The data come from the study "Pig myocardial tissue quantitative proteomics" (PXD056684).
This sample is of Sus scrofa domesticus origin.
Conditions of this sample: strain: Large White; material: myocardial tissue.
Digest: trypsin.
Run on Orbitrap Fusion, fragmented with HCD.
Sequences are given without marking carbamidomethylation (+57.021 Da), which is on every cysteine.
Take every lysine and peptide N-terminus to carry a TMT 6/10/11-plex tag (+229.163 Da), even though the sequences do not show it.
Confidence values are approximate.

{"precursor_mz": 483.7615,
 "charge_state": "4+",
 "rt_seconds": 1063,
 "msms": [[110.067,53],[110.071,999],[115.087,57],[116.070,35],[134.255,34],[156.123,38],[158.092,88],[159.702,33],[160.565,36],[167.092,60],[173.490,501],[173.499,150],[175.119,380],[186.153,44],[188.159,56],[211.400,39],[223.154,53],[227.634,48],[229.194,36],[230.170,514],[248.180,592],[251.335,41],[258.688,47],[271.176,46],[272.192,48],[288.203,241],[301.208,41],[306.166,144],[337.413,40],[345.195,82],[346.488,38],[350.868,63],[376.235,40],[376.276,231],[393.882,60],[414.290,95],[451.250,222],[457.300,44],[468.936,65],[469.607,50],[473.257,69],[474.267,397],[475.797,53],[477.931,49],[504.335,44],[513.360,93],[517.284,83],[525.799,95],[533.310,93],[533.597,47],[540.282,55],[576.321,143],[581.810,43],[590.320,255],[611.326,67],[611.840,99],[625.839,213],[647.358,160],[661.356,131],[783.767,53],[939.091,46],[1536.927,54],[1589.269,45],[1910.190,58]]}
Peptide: ALVHERDEAAHGELR
Probability correct: 99%
Alternative assignments: none
Modifications: only the fixed ones
Formula: C79[13C]4H135N26[15N]O26
Precursor error: -0.4 ppm
Intensity explained: 51%
Backbone bonds with an ion: 10 of 14
Stretches of unproven order: H4-D7, G12-E13
Identified fragments: Imm-H (110.071); y1-NH3 (158.092); y1 (175.119); cleaved tag (230.170); y2-NH3 (271.176); y2 (288.203); b1 (301.208); y5(2+) (306.166); b7(3+) (350.868); b8(3+) (393.882); b2 (414.290); y4 (474.267); b3 (513.360); b7-NH3(2+) (517.284); b7(2+) (525.799); b8-NH3(2+) (581.810); b8(2+) (590.320); y5 (611.326); b9(2+) (625.839); b10(2+) (661.356)